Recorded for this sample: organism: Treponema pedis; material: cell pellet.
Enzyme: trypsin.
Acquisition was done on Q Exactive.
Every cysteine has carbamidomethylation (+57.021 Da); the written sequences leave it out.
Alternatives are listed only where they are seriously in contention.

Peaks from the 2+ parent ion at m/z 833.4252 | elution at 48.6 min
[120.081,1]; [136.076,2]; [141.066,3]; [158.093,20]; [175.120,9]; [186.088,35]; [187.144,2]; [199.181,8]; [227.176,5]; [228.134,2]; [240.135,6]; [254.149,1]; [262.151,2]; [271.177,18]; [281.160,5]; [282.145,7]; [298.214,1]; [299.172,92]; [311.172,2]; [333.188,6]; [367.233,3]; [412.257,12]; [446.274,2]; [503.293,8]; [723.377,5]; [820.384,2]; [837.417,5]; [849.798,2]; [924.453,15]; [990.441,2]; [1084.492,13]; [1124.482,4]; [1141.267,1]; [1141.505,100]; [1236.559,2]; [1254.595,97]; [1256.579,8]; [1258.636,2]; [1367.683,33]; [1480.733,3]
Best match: NALILGCSNGYGLASR
Reliability: 99%
Next best: none found
PTMs: only the fixed ones | Calculated mass: 1664.8304 Da | Precursor error: +3.2 ppm | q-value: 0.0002 | Measured neutral mass: 1664.836 Da | Stretches of unproven order: N1-A2, G10-Y11
Peak identities: y11 1141.505; y12 1254.595; b3 299.172; b2 186.088; y13 1367.683; a2 158.093; a3 271.177; y9 924.453; y10 1084.492; b4 412.257; y1 175.120; y5 503.293; int. LI-CO 199.181; b3-NH3 282.145; y3 333.188; b3-H2O 281.160; y8 837.417; y7 723.377; int. LI 227.176; y11-NH3 1124.482; Imm-Y 136.076; y2 262.151; y8-NH3 820.384; y4 446.274; int. ALI 298.214